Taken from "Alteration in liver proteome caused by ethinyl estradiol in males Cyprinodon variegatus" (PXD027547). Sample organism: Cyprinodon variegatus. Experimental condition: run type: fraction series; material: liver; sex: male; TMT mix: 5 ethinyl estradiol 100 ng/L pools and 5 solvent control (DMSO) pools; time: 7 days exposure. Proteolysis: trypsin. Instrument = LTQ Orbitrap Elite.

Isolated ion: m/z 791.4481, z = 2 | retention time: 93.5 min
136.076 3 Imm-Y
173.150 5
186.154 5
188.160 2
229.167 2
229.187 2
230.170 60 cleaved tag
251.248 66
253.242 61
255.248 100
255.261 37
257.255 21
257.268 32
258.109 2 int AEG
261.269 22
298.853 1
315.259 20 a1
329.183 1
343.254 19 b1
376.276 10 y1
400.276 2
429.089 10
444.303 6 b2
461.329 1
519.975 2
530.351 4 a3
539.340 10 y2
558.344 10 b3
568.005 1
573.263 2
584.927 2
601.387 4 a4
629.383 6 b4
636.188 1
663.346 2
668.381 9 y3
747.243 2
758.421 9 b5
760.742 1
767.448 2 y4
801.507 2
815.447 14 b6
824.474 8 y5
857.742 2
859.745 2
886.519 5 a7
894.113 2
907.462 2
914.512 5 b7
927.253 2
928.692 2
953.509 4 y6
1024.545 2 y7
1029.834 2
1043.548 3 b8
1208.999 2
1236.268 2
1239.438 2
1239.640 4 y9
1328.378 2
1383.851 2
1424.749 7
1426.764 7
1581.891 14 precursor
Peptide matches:
#1 [+229.1629]-LTNAEGVEYK[+229.1629]: very high, 99%
Mods: a TMT 6/10/11-plex tag on the N-terminus and a TMT 6/10/11-plex tag on K10 | Monoisotopic mass: 1580.8816 Da | Precursor error: +0.1 ppm | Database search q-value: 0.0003 | Protein: Signal recognition particle subunit SRP72 (A0A3Q2G8N8) | Neutral mass: 1580.882 Da